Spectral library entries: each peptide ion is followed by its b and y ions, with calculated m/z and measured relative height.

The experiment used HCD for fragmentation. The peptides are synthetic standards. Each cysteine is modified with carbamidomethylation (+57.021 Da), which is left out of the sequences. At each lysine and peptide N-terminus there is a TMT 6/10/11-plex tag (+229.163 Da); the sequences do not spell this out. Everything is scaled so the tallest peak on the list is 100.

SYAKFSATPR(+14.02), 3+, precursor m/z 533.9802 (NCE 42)
189.135=100 y1
571.834=88 b6²⁺
454.784=80 b4²⁺
317.202=69 b1
607.353=64 b7²⁺
286.187=51 y2
528.318=50 b5²⁺
480.266=45 b2
551.303=37 b3
545.304=36 y5
692.373=35 y6
657.877=33 b8²⁺
642.369=23 y9²⁺
458.272=19 y4
560.837=18 y8²⁺
525.319=15 y7²⁺
387.235=10 y3
706.403=4 b9²⁺
1049.630=2 y7

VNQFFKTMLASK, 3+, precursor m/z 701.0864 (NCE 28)
727.915=100 b8²⁺
534.345=89 y3
647.429=73 y4
611.871=71 b6²⁺
329.239=68 b1
784.457=64 b9²⁺
463.308=61 y2
662.395=43 b7²⁺
819.976=34 b10²⁺
692.425=29 y8²⁺
879.517=29 y6
778.469=27 y5
376.276=25 y1
765.960=24 y9²⁺
718.409=20 b4
571.340=18 b3
618.891=18 y7²⁺
443.282=14 b2

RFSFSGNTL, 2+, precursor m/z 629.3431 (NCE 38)
513.272=100 b7²⁺
233.150=37 y2
563.796=37 b8²⁺
1025.537=28 b7
456.250=20 b6²⁺
132.102=16 y1
911.494=15 b6
427.740=12 b5²⁺
386.271=11 b1
854.472=6 b5
384.224=5 b4²⁺
767.440=4 b4
1126.584=3 b8